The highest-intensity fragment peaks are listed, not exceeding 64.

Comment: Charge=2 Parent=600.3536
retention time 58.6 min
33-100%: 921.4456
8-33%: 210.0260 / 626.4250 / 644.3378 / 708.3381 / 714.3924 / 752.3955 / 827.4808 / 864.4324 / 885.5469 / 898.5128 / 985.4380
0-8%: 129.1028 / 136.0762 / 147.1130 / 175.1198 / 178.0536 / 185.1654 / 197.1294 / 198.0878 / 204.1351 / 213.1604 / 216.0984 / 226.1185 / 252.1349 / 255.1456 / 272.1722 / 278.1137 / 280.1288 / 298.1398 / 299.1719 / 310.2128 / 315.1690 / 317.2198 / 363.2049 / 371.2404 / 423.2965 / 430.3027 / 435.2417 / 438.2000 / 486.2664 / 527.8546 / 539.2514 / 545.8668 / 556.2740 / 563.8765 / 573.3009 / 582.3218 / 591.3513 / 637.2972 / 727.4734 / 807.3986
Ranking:
1. QSVGTTPVILGK, probability 99%
Modified residues: none
Formula: C53H94N14O17
Precursor error: +0.4 ppm
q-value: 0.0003
Observed mass: 1198.693 Da
Order not fixed by the main ion series: Q1-S2, G4-T5, P7-V8
Assigned peaks: 626.4250 -> y6, 885.5469 -> y9, 752.3955 -> b8-H2O, 430.3027 -> y4, 317.2198 -> y3, 556.2740 -> b6-H2O, 591.3513 -> prec-H2O^2, 727.4734 -> y7, 298.1398 -> b3-NH3, 204.1351 -> y2, 129.1028 -> y1-H2O, 198.0878 -> b2-H2O, 147.1130 -> y1, 216.0984 -> b2, 315.1690 -> b3

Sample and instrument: Organism: Chlamydomonas reinhardtii. Conditions of this sample: material: isolated lipid droplets; treatment: nitrogen starvation; genotype: wild type. Proteins were digested with trypsin. Measurements were performed with Q Exactive HF as the instrument.